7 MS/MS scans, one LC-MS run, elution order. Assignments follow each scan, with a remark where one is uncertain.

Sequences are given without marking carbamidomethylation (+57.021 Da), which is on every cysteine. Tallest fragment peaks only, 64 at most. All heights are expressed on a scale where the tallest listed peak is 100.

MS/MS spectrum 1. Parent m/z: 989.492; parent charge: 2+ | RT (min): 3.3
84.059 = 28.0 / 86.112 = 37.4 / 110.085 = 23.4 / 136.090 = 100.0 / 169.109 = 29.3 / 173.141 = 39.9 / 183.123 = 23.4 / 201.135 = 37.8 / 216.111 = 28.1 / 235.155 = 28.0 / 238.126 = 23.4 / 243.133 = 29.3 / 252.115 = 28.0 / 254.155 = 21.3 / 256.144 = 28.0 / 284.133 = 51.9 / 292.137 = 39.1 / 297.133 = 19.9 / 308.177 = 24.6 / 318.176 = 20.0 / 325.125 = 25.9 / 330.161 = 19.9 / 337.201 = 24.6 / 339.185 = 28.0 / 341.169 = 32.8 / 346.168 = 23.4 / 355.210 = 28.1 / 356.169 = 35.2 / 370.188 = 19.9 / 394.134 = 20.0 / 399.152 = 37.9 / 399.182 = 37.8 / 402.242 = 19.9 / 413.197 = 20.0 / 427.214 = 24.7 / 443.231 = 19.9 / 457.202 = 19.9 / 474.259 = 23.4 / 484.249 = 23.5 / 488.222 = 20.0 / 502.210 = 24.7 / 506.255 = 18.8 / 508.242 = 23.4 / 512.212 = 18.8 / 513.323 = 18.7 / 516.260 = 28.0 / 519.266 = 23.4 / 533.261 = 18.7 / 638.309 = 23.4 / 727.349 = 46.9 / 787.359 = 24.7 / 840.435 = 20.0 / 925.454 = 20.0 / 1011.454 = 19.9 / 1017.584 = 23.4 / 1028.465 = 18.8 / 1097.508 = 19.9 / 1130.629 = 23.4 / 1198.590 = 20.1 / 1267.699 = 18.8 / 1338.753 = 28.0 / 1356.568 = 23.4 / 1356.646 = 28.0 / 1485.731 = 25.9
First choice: no peptide assigned

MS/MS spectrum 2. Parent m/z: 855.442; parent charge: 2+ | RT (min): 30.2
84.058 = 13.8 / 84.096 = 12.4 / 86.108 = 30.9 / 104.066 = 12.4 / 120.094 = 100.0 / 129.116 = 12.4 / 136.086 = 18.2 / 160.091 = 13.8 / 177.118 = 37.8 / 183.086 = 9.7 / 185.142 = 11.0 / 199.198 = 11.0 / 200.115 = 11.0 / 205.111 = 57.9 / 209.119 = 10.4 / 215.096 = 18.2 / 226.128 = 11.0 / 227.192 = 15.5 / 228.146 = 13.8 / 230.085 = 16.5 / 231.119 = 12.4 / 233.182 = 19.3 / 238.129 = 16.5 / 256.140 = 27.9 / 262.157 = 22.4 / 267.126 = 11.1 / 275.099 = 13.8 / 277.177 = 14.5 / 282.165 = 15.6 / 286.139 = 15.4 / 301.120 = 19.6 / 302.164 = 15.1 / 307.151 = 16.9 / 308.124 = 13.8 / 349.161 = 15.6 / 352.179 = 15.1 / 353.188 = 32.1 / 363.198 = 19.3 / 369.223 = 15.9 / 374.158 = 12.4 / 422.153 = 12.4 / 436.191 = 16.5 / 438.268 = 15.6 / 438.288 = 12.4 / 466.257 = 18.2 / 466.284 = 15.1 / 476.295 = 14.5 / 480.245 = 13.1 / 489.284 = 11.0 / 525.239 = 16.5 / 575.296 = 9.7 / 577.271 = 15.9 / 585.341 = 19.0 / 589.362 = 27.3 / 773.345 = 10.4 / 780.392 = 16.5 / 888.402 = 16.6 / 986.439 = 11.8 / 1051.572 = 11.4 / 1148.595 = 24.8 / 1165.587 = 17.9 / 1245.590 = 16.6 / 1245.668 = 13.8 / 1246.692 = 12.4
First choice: no confident match

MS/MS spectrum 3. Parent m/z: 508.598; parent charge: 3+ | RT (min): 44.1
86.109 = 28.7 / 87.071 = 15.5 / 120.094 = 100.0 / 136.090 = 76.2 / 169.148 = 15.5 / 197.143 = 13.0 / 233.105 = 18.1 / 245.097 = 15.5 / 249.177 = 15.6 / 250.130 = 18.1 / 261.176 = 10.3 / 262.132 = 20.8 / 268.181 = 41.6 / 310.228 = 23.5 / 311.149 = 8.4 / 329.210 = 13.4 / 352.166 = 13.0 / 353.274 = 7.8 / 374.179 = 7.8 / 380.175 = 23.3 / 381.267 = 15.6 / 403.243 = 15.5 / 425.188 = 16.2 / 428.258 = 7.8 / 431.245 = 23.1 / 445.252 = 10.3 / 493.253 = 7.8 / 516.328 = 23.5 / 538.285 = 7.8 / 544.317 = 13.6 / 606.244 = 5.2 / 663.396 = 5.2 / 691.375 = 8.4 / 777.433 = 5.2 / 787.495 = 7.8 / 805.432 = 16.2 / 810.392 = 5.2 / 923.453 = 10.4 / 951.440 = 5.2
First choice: none found

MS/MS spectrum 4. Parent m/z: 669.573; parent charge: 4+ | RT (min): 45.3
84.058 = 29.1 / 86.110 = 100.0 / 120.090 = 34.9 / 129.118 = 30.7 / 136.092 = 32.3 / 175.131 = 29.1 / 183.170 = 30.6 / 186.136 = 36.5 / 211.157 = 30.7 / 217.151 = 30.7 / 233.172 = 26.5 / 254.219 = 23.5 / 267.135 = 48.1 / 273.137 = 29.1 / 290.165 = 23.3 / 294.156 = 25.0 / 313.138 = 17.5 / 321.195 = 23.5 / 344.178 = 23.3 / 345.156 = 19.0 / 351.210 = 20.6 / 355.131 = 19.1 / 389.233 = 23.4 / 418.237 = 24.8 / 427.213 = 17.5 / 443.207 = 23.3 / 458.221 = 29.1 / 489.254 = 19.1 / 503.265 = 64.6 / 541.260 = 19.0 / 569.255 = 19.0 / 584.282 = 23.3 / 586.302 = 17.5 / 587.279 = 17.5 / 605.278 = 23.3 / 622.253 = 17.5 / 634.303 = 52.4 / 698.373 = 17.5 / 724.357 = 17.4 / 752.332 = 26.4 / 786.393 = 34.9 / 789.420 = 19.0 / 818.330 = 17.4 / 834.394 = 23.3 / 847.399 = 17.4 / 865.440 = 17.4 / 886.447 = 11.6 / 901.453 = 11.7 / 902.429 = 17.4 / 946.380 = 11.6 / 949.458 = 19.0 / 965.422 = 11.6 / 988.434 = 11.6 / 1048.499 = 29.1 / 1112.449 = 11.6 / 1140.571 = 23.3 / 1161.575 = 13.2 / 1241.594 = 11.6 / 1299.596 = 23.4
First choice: not identified

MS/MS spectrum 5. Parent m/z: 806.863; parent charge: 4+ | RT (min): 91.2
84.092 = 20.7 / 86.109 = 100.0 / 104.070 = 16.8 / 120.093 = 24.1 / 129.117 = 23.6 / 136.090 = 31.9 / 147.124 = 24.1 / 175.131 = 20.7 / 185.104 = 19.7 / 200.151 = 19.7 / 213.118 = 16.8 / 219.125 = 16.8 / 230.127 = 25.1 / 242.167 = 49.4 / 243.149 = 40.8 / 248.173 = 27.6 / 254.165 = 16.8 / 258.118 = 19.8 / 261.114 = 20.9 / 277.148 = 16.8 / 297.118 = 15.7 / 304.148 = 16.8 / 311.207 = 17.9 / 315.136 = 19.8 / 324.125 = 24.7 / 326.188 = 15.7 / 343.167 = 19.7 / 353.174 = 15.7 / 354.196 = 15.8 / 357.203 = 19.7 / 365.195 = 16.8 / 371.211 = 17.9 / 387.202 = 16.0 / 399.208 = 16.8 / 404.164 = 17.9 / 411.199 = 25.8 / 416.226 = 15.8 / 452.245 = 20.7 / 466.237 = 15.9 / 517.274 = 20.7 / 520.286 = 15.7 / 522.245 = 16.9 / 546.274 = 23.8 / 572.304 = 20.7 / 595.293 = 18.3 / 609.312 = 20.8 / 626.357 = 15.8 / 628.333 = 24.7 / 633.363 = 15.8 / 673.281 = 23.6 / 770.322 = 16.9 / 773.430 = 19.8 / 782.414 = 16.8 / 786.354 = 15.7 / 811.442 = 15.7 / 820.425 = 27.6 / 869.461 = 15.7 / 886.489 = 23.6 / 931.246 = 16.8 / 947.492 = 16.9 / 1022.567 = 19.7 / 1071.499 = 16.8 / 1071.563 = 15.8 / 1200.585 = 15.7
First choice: YM(ox)GACDGCMSATTGTLFAIENALQELLDR
Estimated confidence: 0.40
Alternative assignments: YMGACDGCM(ox)SATTGTLFAIENALQELLDR 0.15
The fragments leave the site open.
Peaks accounted for for the first candidate:
773.430 → y6
387.202 → y6²⁺
886.489 → y7
1071.563 → y9
1200.585 → y10
931.246 → b8
628.333 → y5-NH3
869.461 → y7-NH3

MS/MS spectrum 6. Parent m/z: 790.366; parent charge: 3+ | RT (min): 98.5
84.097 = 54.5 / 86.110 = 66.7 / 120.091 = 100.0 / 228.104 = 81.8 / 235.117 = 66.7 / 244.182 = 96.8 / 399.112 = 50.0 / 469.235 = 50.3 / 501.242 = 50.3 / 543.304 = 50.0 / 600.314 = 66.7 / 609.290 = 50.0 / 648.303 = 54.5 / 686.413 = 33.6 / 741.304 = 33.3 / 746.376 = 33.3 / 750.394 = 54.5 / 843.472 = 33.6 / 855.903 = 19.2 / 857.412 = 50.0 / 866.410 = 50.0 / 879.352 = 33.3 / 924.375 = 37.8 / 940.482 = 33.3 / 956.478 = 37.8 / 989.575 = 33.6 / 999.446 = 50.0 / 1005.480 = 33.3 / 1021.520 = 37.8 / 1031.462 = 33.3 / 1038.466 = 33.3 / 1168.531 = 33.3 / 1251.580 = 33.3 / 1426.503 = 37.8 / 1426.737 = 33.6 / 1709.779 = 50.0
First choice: unidentified

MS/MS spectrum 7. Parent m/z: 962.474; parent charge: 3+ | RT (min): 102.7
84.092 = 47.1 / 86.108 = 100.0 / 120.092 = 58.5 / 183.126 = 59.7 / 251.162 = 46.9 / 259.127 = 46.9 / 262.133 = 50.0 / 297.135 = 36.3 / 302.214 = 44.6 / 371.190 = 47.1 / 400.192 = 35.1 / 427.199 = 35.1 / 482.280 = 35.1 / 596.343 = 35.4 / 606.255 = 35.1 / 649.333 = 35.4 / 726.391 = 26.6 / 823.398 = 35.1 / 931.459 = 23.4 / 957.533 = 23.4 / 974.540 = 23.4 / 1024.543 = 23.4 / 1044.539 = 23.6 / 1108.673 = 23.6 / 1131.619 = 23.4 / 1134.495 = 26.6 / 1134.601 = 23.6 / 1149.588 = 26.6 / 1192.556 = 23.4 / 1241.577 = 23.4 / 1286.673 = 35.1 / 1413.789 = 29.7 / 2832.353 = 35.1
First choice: unknown

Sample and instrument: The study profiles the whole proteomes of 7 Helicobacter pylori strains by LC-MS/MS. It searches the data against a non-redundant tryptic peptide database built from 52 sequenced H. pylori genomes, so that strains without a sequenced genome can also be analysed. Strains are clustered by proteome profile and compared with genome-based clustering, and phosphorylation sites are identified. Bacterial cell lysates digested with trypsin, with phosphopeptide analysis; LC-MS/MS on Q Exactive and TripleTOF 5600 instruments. Conditions of this sample: organism: Helicobacter pylori. Protein digestion was performed with trypsin.